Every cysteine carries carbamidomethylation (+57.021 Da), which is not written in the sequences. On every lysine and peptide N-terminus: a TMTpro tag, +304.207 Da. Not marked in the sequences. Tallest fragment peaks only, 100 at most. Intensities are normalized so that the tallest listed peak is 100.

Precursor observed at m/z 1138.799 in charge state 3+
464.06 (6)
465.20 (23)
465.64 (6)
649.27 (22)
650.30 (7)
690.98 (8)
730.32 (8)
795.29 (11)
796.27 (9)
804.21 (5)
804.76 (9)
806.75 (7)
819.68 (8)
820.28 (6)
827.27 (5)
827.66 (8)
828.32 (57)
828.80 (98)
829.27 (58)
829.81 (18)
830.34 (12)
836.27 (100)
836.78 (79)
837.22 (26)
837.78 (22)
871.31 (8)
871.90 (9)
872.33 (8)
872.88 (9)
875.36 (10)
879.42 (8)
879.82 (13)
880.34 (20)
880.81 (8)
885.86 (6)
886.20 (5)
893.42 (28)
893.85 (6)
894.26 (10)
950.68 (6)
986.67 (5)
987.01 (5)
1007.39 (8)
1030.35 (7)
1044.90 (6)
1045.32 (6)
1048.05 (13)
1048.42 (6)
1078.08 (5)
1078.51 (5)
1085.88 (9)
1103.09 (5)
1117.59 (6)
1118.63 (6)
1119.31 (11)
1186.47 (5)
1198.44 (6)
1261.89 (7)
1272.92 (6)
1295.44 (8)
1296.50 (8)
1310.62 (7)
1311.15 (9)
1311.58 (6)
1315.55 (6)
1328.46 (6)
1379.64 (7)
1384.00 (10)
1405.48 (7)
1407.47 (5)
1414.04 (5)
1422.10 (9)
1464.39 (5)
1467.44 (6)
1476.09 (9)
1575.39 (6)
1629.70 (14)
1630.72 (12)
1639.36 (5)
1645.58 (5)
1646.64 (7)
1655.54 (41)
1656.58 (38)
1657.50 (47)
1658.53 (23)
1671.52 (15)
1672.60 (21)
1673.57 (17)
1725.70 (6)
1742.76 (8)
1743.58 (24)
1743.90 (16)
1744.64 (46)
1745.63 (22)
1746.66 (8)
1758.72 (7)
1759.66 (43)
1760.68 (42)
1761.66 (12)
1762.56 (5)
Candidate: CPPAYGQCM(+15.99)M(+15.99)LNPPNYCEMDGQCER
Match confidence: toss-up, 45%
Also possible: CPPAYGQCM(+15.99)MLNPPNYCEM(+15.99)DGQCER - long shot, 30%; CPPAYGQCMM(+15.99)LNPPNYCEM(+15.99)DGQCER - long shot, 15%
Positional isomers that this scan does not fully resolve.
Source protein: WAP four-disulfide core domain protein 5 (SLPI, A0A5F7ZQ54)
Protein's organism: Macaca mulatta
Assignments, taking the likeliest candidate:
y3	464.06
y5	649.27
y13	1655.54
y13^2	828.80
b1	465.20
b4	730.32
b5	893.42
b7	1078.51
b11	1645.58
b12	1759.66
b12^2	880.34
b20^2	1384.00
b5-18	875.36
b12-18^2	871.31
y5 M+1	650.30
b11 M+1	1646.64
y13 M+1	1656.58
b12 M+1	1760.68

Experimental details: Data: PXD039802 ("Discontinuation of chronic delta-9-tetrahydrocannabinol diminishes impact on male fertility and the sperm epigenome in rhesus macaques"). The sample was taken from Macaca mulatta. Experimental condition: run type: fraction series; material: seminal fluid; mixed conditions: pre-THC, moderate THC, heavy THC and post-discontinuation samples plus pooled reference. The protease used was trypsin. MS/MS acquired on Orbitrap Fusion. Fragment tolerance: 0.5 m/z.